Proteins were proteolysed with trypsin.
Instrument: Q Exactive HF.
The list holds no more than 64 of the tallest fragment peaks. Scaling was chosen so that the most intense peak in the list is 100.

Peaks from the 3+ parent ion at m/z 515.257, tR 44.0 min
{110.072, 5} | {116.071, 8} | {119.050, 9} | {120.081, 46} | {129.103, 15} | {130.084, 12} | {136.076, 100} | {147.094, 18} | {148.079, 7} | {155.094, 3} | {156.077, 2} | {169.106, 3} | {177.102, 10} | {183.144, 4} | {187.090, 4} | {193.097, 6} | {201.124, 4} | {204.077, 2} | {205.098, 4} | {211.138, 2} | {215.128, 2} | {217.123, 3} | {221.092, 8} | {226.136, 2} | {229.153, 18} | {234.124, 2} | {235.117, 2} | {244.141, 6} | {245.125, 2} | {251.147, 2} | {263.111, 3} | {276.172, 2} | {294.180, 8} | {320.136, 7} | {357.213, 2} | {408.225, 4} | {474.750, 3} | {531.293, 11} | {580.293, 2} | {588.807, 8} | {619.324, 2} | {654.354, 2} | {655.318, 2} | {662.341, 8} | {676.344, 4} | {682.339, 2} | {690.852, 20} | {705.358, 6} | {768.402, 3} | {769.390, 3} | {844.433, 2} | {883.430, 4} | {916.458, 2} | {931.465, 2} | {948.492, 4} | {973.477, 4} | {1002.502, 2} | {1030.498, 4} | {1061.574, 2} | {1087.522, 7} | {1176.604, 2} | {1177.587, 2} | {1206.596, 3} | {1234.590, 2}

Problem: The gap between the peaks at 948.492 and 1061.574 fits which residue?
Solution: Delta = 113.082; match: leucine or isoleucine (L/I) (residue mass 113.084).

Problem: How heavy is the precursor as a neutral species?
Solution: That works out to 1542.749 Da: (m/z − 1.00728) × 3.

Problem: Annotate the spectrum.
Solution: 120.081: imm F | 129.103: y1-18 | 130.084: y1-17 | 136.076: imm Y | 177.102: int GF-28 | 193.097: a2 | 201.124: int LS | 205.098: int GF | 221.092: b2 | 244.141: int SR | 276.172: y2-18 | 294.180: y2 | 408.225: y3 | 474.750: y8^2 | 531.293: y9^2 | 580.293: y10-17^2 | 588.807: y10^2 | 662.341: y11^2 | 682.339: y12-17^2 | 690.852: y12^2 | 705.358: y6 | 844.433: y7-17 | 931.465: y8-17 | 948.492: y8 | 1061.574: y9 | 1176.604: y10

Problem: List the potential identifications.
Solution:
#1 YGFDLSRPAENFK (secure)

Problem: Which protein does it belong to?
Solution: Formate acetyltransferase (pflB, Q99WZ7, Staphylococcus aureus), residues 236 to 248.

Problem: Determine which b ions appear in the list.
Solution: b2.